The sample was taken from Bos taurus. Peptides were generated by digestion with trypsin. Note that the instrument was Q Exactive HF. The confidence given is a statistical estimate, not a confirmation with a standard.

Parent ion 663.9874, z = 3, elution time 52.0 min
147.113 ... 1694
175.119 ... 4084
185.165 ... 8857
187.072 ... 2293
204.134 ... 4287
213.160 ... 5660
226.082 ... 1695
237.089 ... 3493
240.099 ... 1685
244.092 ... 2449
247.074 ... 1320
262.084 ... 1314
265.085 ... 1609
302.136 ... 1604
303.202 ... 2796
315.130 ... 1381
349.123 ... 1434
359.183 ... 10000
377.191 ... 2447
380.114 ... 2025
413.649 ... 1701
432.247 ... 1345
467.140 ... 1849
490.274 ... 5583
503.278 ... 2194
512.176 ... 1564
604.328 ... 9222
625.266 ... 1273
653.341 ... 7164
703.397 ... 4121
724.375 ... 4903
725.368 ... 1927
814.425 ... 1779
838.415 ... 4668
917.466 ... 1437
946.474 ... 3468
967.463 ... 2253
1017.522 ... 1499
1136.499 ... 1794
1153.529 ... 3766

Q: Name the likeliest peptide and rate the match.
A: VLYSNM(ox)LGEENAYLW(ox)R - very likely, 90%

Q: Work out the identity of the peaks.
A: 175.119 y1+; 185.165 a2+; 187.072 GE internal; 213.160 b2+; 226.082 EN-H2O internal; 244.092 EN internal; 262.084 NM(ox) internal; 315.130 ENA internal; 359.183 y2-H2O+; 377.191 y2+; 490.274 y3+; 653.341 y4+; 724.375 y5+; 838.415 y6+; 967.463 y7+; 1136.499 y9-NH3+; 1153.529 y9+

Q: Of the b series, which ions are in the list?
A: b2.

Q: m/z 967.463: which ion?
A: The peak at m/z 967.463 is the ion y7+, which here means the last 7 residues (ENAYLWR), charge 1+.

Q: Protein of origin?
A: Solute carrier family 25 member 3 (SLC25A3, P12234), residues 146 to 161.